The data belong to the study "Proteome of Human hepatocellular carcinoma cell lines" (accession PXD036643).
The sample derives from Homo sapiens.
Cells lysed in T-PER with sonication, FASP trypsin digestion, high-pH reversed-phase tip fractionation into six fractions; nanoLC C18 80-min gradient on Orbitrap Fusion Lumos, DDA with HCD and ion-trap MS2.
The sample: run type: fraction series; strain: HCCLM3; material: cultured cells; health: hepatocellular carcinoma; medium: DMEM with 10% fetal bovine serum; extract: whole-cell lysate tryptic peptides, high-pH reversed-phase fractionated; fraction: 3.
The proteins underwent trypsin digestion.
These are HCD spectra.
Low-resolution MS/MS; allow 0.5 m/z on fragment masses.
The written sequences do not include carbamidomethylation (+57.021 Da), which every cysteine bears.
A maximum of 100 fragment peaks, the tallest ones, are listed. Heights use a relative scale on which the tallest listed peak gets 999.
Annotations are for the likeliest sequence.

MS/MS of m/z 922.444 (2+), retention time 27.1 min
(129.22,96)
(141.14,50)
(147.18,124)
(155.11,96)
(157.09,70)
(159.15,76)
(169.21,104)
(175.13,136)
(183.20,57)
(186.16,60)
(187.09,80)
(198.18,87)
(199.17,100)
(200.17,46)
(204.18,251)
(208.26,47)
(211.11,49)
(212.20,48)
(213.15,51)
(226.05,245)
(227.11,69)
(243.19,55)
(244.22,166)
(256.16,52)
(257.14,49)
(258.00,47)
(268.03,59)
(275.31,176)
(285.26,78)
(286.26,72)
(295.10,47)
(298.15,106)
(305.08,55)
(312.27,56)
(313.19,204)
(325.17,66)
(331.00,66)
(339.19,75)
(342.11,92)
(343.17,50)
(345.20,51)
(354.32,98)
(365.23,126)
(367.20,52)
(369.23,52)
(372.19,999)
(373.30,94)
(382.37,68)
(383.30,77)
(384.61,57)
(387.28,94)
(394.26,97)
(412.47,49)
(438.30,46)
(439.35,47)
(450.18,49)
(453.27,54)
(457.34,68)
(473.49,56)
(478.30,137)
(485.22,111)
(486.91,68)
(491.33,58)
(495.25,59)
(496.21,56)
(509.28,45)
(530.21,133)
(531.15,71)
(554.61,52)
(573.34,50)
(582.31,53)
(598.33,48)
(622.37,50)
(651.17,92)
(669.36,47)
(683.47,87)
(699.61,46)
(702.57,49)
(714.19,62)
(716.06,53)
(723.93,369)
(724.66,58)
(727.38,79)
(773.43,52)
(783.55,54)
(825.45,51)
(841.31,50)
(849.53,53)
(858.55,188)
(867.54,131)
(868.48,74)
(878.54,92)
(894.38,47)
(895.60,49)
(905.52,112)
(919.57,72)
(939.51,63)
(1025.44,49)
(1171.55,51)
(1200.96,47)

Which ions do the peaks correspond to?
y1 +K = 147.18 | y2 +G = 204.18 | y3 +A = 275.31 | y4 +P = 372.19 | y5 +I = 485.22 | y7 +PT = 683.47 | y9 +PS = 867.54 | y12 +SGC = 1171.55 | y2-H2O = 186.16 | y4-H2O = 354.32 | y9-H2O = 849.53 | b2-H2O = 169.21 | b3-H2O = 256.16 | a2 = 159.15 | y4 M+1 = 373.30 | y9 M+1 = 868.48

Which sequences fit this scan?
* VSSSSPQSGCPSPTIPAGK (almost certain, 99%)